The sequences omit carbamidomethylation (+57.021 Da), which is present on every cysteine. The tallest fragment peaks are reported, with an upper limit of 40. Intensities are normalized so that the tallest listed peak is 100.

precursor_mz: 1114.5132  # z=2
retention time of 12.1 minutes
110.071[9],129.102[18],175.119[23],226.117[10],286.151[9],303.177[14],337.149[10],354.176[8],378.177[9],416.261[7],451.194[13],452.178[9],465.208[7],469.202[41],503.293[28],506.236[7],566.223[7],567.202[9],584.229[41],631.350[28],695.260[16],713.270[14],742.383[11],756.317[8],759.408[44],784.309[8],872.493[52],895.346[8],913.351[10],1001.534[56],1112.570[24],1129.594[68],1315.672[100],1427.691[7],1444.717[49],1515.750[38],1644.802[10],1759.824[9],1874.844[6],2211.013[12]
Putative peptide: [-17.0265]-QNKDDEAEWQELQQSIQR
Probability: 0.99
Mods: cyclisation to pyroglutamate on the N-terminus
Chemical formula: C93H142N28O36
Explained intensity: 92%
Order not shown by the fragments: Q1-K3
Fragment ions: 175.119 -> y1 | 286.151 -> y2-NH3 | 303.177 -> y2 | 337.149 -> b3-NH3 | 354.176 -> b3 | 416.261 -> y3 | 451.194 -> b4-H2O | 452.178 -> b4-NH3 | 469.202 -> b4 | 503.293 -> y4 | 566.223 -> b5-H2O | 567.202 -> b5-NH3 | 584.229 -> b5 | 631.350 -> y5 | 695.260 -> b6-H2O | 713.270 -> b6 | 742.383 -> y6-NH3 | 756.317 -> a7 | 759.408 -> y6 | 784.309 -> b7 | 872.493 -> y7 | 895.346 -> b8-H2O | 913.351 -> b8 | 1001.534 -> y8 | 1112.570 -> y9-NH3 | 1129.594 -> y9 | 1315.672 -> y10 | 1427.691 -> y11-NH3 | 1444.717 -> y11 | 1515.750 -> y12 | 1644.802 -> y13 | 1759.824 -> y14 | 1874.844 -> y15

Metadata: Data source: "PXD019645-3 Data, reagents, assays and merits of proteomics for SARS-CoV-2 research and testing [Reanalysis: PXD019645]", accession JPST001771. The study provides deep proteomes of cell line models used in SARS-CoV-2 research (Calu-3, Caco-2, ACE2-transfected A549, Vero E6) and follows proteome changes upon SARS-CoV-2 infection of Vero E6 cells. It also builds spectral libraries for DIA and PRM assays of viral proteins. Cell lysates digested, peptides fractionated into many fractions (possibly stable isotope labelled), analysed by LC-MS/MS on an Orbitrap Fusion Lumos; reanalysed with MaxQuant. Conditions of this sample: material: cells. Digest: trypsin. Which instrument? Orbitrap Fusion Lumos.